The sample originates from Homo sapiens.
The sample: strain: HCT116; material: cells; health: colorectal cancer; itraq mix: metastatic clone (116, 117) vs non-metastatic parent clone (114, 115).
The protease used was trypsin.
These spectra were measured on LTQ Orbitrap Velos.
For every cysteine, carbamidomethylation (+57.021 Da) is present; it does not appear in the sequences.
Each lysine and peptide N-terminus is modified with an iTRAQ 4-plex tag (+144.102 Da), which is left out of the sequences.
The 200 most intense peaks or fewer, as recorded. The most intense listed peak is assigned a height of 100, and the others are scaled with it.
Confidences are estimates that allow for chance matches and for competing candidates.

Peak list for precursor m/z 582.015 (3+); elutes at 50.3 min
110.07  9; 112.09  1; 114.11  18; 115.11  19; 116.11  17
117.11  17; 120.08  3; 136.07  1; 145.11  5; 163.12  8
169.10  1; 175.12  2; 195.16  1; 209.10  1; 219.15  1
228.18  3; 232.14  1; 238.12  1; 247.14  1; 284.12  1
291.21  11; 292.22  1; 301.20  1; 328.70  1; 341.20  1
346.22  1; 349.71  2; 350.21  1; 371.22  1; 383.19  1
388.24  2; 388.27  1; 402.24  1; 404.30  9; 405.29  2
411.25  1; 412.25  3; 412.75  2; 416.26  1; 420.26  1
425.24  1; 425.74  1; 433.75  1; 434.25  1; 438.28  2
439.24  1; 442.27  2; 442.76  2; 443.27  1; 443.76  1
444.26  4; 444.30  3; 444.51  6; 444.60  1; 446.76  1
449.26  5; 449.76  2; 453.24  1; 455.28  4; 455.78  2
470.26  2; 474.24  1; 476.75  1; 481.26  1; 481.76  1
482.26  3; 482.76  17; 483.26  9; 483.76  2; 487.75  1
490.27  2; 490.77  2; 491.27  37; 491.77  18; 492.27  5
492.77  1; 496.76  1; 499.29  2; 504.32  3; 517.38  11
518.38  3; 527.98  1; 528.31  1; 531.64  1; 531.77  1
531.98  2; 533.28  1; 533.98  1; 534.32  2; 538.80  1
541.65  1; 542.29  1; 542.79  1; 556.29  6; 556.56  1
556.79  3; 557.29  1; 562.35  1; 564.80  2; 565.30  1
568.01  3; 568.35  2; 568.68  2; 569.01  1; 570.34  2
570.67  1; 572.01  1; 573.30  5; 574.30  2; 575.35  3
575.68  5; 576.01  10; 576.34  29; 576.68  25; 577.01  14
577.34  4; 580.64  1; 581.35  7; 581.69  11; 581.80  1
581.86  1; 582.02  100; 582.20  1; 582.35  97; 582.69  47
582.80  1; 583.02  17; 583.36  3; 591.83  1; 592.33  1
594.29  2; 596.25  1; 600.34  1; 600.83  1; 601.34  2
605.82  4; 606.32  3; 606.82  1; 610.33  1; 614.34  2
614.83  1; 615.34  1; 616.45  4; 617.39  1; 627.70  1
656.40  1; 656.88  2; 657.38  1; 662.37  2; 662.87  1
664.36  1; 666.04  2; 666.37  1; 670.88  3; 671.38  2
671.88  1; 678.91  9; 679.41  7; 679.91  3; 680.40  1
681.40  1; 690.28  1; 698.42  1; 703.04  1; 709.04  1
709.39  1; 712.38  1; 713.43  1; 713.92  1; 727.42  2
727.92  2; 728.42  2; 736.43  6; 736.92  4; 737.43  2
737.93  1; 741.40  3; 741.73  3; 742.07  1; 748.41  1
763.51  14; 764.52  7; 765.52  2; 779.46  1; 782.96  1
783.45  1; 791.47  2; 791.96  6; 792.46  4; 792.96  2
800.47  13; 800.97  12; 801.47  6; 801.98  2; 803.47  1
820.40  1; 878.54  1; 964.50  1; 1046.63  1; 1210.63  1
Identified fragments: 291.21 is y1+ +K | 404.30 is y2+ +L | 517.38 is y3+ +L | 616.45 is y4+ +V | 763.51 is y5+ +F | 878.54 is y6+ +D | 1046.63 is y8+ +PA | 678.91 is y11++ +PGR | 232.14 is b1+ +S | 388.24 is b2+ +R | 349.71 is b5++ +PGR | 433.75 is b7++ +PA | 491.27 is b8++ +D | 564.80 is b9++ +F | 614.34 is b10++ +V | 670.88 is b11++ +L | 727.42 is b12++ +L | 371.22 is b2-NH3+ | 680.40 is b5-H2O+ | 341.20 is b5-NH3++ | 425.24 is b7-NH3++ | 964.50 is b8-NH3+ | 482.26 is b8-H2O++ | 482.76 is b8-NH3++ | 556.29 is b9-NH3++ | 1210.63 is b10-NH3+ | 605.82 is b10-NH3++ | 662.37 is b11-NH3++ | 576.01 is parent-H2O+++ | 576.34 is parent-NH3+++ | 582.02 is parent+++ | 169.10 is PA internal | 219.15 is FV-CO internal | 247.14 is FV internal | 284.12 is PAD internal | 594.29 is PGRPAD internal | 112.09 is imm R-NH3 | 120.08 is imm F | 114.11 is reporter | 115.11 is reporter | 116.11 is reporter | 117.11 is reporter | 292.22 is y1+ iso1 | 350.21 is b5++ iso1 | 425.74 is b7-NH3++ iso1 | 434.25 is b7++ iso1 | 483.26 is b8-NH3++ iso1 | 483.76 is b8-NH3++ iso2 | 491.77 is b8++ iso1 | 492.27 is b8++ iso2 | 492.77 is b8++ iso3 | 518.38 is y3+ iso1 | 556.79 is b9-NH3++ iso1 | 557.29 is b9-NH3++ iso2 | 565.30 is b9++ iso1 | 576.68 is parent-NH3+++ iso1 | 577.01 is parent-NH3+++ iso2 | 577.34 is parent-NH3+++ iso3 | 582.35 is parent+++ iso1 | 582.69 is parent+++ iso2 | 583.02 is parent+++ iso3 | 606.32 is b10-NH3++ iso1 | 606.82 is b10-NH3++ iso2 | 614.83 is b10++ iso1 | 615.34 is b10++ iso2 | 662.87 is b11-NH3++ iso1 | 671.38 is b11++ iso1 | 671.88 is b11++ iso2 | 679.41 is y11++ iso1 | 679.91 is y11++ iso2 | 681.40 is b5-H2O+ iso1 | 727.92 is b12++ iso1 | 728.42 is b12++ iso2 | 764.52 is y5+ iso1 | 765.52 is y5+ iso2
Leading candidate: SRPGRPADFVLLK
Est. probability: 0.90
Molecular formula: C74[13C]6H134N22[15N]2O19; Cleavages seen: 9 of 12; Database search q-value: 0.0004; Protein match: Misshapen-like kinase 1 (MINK1, Q8N4C8); Precursor neutral mass: 1743.023 Da